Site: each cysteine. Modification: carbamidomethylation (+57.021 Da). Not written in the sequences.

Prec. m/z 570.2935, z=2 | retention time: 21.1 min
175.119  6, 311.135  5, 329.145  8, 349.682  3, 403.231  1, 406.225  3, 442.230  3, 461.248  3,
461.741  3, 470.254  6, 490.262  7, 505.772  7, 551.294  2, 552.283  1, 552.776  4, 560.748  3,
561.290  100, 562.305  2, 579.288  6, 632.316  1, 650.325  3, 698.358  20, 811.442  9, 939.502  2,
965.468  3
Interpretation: EAQLHASLDR - high
PTMs: none | Calculated mass: 1138.5731 Da | Precursor error: -0.6 ppm | Intensity explained: 48% | Bond coverage: 8 of 9 | Observed mass: 1138.572 Da | Order not fixed by the main ion series: L8-D9
Fragment ions:
| m/z | ion |
|---|---|
| 698.358 | y(6) |
| 811.442 | y(7) |
| 329.145 | b(3) |
| 490.262 | y(4) |
| 505.772 | y(9)(2+) |
| 470.254 | y(8)(2+) |
| 175.119 | y(1) |
| 579.288 | b(5) |
| 311.135 | b(3)-H2O |
| 349.682 | y(6)(2+) |
| 461.741 | y(8)-NH3(2+) |
| 650.325 | b(6) |
| 965.468 | b(9) |
| 406.225 | y(7)(2+) |
| 442.230 | b(4) |
| 461.248 | y(8)-H2O(2+) |
| 551.294 | a(5) |
| 939.502 | y(8) |
| 632.316 | b(6)-H2O |
| 403.231 | y(3) |

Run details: How were the ions fragmented? By HCD. The sample consists of synthetic peptides.